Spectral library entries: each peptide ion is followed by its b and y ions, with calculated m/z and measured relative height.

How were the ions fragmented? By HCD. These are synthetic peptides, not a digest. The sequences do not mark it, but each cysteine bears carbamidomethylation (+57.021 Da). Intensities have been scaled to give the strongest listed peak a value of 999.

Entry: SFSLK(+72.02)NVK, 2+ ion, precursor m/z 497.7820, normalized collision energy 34
147.113 117 "y1";
235.108 245 "b2";
246.181 56 "y2";
322.140 55 "b3";
337.216 19 "y5^2";
360.224 217 "y3";
380.732 12 "y6^2";
454.266 10 "y7^2";
560.340 402 "y4";
673.424 198 "y5";
760.456 999 "y6";
907.525 20 "y7"

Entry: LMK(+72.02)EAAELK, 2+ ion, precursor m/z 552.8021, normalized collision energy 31
147.113 532 "y1";
245.132 183 "b2";
260.197 497 "y2";
358.686 8 "b6^2";
430.740 199 "y7^2";
445.248 173 "b3";
460.277 188 "y4";
496.260 359 "y8^2";
531.314 372 "y5";
574.291 48 "b4";
645.328 67 "b5";
660.356 630 "y6";
716.365 31 "b6";
845.407 15 "b7";
860.472 999 "y7";
958.491 14 "b8";
991.513 292 "y8"

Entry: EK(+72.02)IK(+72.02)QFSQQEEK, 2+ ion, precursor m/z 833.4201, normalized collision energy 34
147.113 271 "y1";
276.155 154 "y2";
330.166 999 "b2";
443.250 252 "b3";
533.257 287 "y4";
661.315 197 "y5";
748.347 704 "y6";
895.416 724 "y7";
1023.474 579 "y8";
1223.590 698 "y9";
1336.674 274 "y10"

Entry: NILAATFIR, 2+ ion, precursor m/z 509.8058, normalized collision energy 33
175.119 136 "y1";
228.134 307 "b2";
288.203 49 "y2";
341.218 90 "b3";
412.255 14 "b4";
435.271 37 "y3";
536.319 70 "y4";
607.356 191 "y5";
678.393 523 "y6";
791.477 999 "y7"